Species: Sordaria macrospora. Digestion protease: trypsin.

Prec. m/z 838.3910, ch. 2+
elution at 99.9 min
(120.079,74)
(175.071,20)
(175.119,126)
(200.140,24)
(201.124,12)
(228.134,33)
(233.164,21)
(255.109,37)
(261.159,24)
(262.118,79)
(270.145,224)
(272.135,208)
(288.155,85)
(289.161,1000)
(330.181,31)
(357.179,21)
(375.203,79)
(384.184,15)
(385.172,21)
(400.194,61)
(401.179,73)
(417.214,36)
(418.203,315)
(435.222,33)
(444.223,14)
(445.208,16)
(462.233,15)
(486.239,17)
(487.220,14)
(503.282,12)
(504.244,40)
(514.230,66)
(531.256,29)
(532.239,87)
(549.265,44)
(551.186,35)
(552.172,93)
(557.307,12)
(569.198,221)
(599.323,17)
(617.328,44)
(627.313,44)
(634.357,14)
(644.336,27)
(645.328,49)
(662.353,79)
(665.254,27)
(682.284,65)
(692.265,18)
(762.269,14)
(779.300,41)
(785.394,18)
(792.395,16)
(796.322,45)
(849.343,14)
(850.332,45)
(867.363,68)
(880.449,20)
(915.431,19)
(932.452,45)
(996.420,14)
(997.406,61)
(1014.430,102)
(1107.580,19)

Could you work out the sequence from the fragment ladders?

The neutral mass of the precursor (m/z 838.3910, 2+) is 1674.767 Da.

Stepping through the y ions from the C-terminus, beginning from water plus a proton (19.018):
y1 175.119: +156.101 = R
y2 289.161: +114.042 = N
y3 418.203: +129.042 = E
y4 569.198: +150.995 = C(+47.98)
y5 682.284: +113.086 = L/I
y6 796.322: +114.038 = N
y7 867.363: +71.041 = A
y8 1014.430: +147.067 = F
Difference between MH+ and the last y ion: 661.34 = a gap, not read here

b series, read from the N-terminus, starting from a proton (1.007):
b2 175.071: +174.064 = perhaps S + S
b3 288.155: +113.084 = L/I
b4 435.222: +147.067 = F
b5 549.265: +114.043 = N
b6 662.353: +113.088 = L/I
b8 880.449: +218.096 = a gap that could be A + F
b10 1107.580: +227.131 = a gap that could be A + R, or L/I + N, or Q + V

Putting the steps together: <gap 174.064>LFNLFANLC[+47.9847]ENR. This is not a full sequence. L stands for leucine or isoleucine, which have the same mass.

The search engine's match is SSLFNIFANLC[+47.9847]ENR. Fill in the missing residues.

Gap 174.064 -> SS (174.064)
The peptide's calculated mass is 1674.767 Da.

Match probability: 0.90
Peak assignments:
y1	175.119
y2	289.161
y3	418.203
y4	569.198
y5	682.284
y6	796.322
y7	867.363
y8	1014.430
b2	175.071
b3	288.155
b4	435.222
b5	549.265
b6	662.353
b8	880.449
b10	1107.580
y2-NH3	272.135
y3-H2O	400.194
y3-NH3	401.179
y4-H2O	551.186
y4-NH3	552.172
y5-NH3	665.254
y6-NH3	779.300
y7-H2O	849.343
y7-NH3	850.332
y8-H2O	996.420
y8-NH3	997.406
b3-H2O	270.145
b4-H2O	417.214
b5-H2O	531.256
b5-NH3	532.239
b6-H2O	644.336
b6-NH3	645.328
b7-NH3	792.395
a6	634.357
NI-CO internal	200.140
SL internal	201.124
NI internal	228.134
LF-CO internal	233.164
LF internal	261.159
FN internal	262.118
LFN internal	375.203
SLFN internal	462.233
imm. F	120.079